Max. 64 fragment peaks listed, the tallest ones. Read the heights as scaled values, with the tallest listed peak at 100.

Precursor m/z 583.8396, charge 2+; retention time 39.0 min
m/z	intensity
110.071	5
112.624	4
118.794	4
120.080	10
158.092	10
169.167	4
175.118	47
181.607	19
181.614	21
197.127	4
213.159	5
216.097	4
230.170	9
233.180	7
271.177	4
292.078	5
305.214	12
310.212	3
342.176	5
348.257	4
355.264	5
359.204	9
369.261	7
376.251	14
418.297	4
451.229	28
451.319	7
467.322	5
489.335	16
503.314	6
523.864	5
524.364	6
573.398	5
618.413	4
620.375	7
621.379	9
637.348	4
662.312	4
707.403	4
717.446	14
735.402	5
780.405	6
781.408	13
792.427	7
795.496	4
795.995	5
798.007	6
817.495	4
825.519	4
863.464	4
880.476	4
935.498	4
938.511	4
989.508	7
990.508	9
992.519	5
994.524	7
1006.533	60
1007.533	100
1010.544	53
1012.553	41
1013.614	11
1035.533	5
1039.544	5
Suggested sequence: (+304.21)-ALMC(+57.02)VLR (high, 90%)
Mods: a TMTpro tag on the N-terminus and carbamidomethylation on C4
Formula: C44[13C]7H92N12[15N]2O12S2
Share of listed intensity explained: 18%
Bonds covered: 5 of 6
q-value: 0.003
Species: Homo sapiens
Residues the ladder does not order: V5-L6
Explained peaks:
175.118	y1
376.251	b1
489.335	b2
620.375	b3
780.405	b4
158.092	y1-NH3
271.177	y2-NH3
369.261	y3-H2O
348.257	a1
305.214	tag ion

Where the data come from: Sample origin: Homo sapiens. Experimental condition: material: Merkel cell carcinoma cells. Protease for the digest: trypsin. Recorded with HCD fragmentation (instrument: Orbitrap Eclipse).